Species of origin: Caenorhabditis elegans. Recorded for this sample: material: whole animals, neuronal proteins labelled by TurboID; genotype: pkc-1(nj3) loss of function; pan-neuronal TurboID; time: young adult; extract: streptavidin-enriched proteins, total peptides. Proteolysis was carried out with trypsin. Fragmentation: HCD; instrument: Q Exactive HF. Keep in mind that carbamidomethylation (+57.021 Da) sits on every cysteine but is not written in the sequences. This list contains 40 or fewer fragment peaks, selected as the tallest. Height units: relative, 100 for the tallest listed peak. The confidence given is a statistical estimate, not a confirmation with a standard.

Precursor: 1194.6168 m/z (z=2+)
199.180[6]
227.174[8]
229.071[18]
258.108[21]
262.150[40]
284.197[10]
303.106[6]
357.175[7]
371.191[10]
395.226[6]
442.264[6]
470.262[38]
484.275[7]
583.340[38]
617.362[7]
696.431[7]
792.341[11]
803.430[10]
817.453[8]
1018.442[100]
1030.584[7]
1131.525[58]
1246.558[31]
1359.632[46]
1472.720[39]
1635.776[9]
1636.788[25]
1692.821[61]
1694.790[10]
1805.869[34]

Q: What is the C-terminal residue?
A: Arginine, symbol R.

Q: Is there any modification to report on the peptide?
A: Negative.

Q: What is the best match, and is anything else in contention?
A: LIGEAVLGYILDLPESGPSSDSR (0.99)

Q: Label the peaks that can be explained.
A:
| m/z | ion |
|---|---|
| 199.180 | a2 |
| 227.174 | b2 |
| 258.108 | internal GEA |
| 262.150 | y2 |
| 284.197 | b3 |
| 357.175 | internal GEAV |
| 371.191 | internal IGEA |
| 395.226 | b4-H2O |
| 484.275 | b5 |
| 583.340 | b6 |
| 696.431 | b7 |
| 792.341 | y8 |
| 1018.442 | y10 |
| 1131.525 | y11 |
| 1246.558 | y12 |
| 1359.632 | y13 |
| 1472.720 | y14 |
| 1635.776 | y15 |
| 1692.821 | y16 |
| 1805.869 | y17 |

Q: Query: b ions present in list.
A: b2, b3, b5, b6 and b7.